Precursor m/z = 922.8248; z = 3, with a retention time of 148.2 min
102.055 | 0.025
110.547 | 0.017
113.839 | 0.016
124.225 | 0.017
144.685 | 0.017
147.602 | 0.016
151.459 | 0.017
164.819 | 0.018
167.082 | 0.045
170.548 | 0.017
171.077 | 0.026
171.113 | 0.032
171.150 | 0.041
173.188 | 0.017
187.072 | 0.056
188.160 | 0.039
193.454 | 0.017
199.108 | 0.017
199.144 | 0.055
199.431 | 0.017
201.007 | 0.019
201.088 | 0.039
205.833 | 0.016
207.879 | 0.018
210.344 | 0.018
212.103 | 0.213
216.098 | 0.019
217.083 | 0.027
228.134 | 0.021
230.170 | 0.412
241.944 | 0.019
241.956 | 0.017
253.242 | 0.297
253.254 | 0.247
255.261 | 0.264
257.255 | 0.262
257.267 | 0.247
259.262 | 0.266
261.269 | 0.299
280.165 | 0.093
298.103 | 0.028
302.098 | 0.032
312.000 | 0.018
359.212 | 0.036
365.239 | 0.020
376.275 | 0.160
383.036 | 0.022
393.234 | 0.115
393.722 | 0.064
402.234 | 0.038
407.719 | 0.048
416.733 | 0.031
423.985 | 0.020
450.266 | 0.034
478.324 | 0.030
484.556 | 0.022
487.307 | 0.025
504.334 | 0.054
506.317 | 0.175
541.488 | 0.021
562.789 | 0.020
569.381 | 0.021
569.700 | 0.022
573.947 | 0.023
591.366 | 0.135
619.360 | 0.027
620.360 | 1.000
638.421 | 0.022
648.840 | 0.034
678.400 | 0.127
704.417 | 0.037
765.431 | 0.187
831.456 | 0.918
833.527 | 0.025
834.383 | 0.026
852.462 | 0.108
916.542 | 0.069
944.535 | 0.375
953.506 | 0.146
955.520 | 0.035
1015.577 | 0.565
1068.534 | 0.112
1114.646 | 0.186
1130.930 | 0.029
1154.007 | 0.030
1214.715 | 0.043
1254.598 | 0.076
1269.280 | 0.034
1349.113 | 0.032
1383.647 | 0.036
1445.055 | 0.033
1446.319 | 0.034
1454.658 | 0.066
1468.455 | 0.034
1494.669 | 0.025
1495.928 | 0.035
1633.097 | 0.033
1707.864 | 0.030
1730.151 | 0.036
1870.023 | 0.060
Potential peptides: {"(tmt)-YINPNLAVVVAEGEDTSSSSQK(tmt)": "99%"}
Cleavages seen: 17 of 21 | Precursor neutral mass: 2765.453 Da | Residues the ladder does not order: P4-N5, V9-A11, G13-E14
Peak annotations:
* 102.055 = Imm-E
* 171.113 = int(AV)
* 171.150 = int(VV-CO)
* 187.072 = int(EG)
* 199.144 = int(VV)
* 201.088 = int(AE)
* 212.103 = int(NP)
* 216.098 = int(SQ)
* 217.083 = int(DT)
* 228.134 = int(IN)
* 230.170 = whole tag
* 302.098 = int(GED)
* 365.239 = a1
* 376.275 = y1
* 393.234 = b1
* 478.324 = a2
* 487.307 = y2-NH3
* 504.334 = y2
* 506.317 = b2
* 591.366 = y3
* 620.360 = b3
* 678.400 = y4
* 765.431 = y5
* 831.456 = b5
* 852.462 = y6
* 916.542 = a6
* 944.535 = b6
* 953.506 = y7
* 1015.577 = b7
* 1068.534 = y8
* 1114.646 = b8
* 1254.598 = y10
* 1383.647 = y11

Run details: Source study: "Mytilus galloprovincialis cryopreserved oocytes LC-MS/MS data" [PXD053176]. Source species: Mytilus galloprovincialis. Conditions of this sample: material: oocytes; multiplexed conditions: seawater control, DMSO 1.5 M, ethylene glycol 1.5 M, each cryoprotectant with flash freezing or monitored slow freezing; fraction: 4. Digestion of the proteins employed trypsin. The data come from LTQ Orbitrap Elite.